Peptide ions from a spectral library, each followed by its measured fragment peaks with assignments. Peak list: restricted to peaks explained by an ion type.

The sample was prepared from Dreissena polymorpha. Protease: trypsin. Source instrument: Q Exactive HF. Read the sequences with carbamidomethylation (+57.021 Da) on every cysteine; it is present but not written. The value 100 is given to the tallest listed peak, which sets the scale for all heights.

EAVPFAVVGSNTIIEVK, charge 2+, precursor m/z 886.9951
picco 1473.840 int. 24 = y14
picco 1376.776 int. 8 = y13
picco 1229.709 int. 29 = y12
picco 1158.675 int. 28 = y11
picco 1059.607 int. 67 = y10
picco 960.535 int. 70 = y9
picco 903.514 int. 11 = y8
picco 816.478 int. 6 = y7
picco 714.386 int. 6 = b7
picco 615.316 int. 10 = b6
picco 601.390 int. 6 = y5
picco 514.302 int. 16 = PFAVV internal
picco 488.309 int. 21 = y4
picco 415.234 int. 52 = AVPF internal
picco 375.223 int. 8 = y3
picco 357.215 int. 13 = y3-H2O
picco 318.179 int. 6 = FAV internal
picco 316.166 int. 100 = PFA internal
picco 300.155 int. 8 = b3
picco 246.181 int. 15 = y2
picco 245.129 int. 60 = PF internal
picco 243.134 int. 6 = IE internal
picco 217.134 int. 56 = PF-CO internal
picco 201.087 int. 45 = b2
picco 183.077 int. 10 = b2-H2O
picco 173.092 int. 17 = a2
picco 147.113 int. 8 = y1
picco 130.086 int. 6 = y1-NH3
picco 129.103 int. 13 = y1-H2O
Reliability: almost certain, 99%

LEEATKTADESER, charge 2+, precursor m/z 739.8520
picco 1107.513 int. 29 = y10
picco 1036.488 int. 53 = y9
picco 935.440 int. 62 = y8
picco 807.338 int. 88 = y7
picco 706.302 int. 56 = y6
picco 520.233 int. 74 = y4
picco 372.176 int. 23 = b3
picco 243.134 int. 100 = b2
picco 230.150 int. 23 = TK internal
picco 215.138 int. 73 = a2
picco 175.119 int. 17 = y1
Reliability: almost certain, 99%

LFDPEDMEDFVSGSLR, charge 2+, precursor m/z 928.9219
picco 1481.657 int. 100 = y13
picco 1384.600 int. 38 = y12
picco 1255.560 int. 89 = y11
picco 1140.536 int. 70 = y10
picco 1009.494 int. 69 = y9
picco 880.458 int. 83 = y8
picco 765.427 int. 73 = y7
picco 741.337 int. 37 = y13++
picco 618.353 int. 27 = y6
picco 602.213 int. 12 = PEDME internal
picco 519.288 int. 78 = y5
picco 457.157 int. 29 = DPED internal
picco 432.256 int. 28 = y4
picco 376.186 int. 25 = b3
picco 342.130 int. 91 = DPE internal
picco 261.160 int. 34 = b2
picco 233.165 int. 71 = a2
picco 227.102 int. 66 = PE internal
picco 213.086 int. 22 = DP internal
picco 201.124 int. 20 = SL internal
picco 199.107 int. 48 = PE-CO internal
picco 185.092 int. 23 = DP-CO internal
picco 175.119 int. 54 = y1
picco 173.129 int. 29 = SL-CO internal
Reliability: almost certain, 99%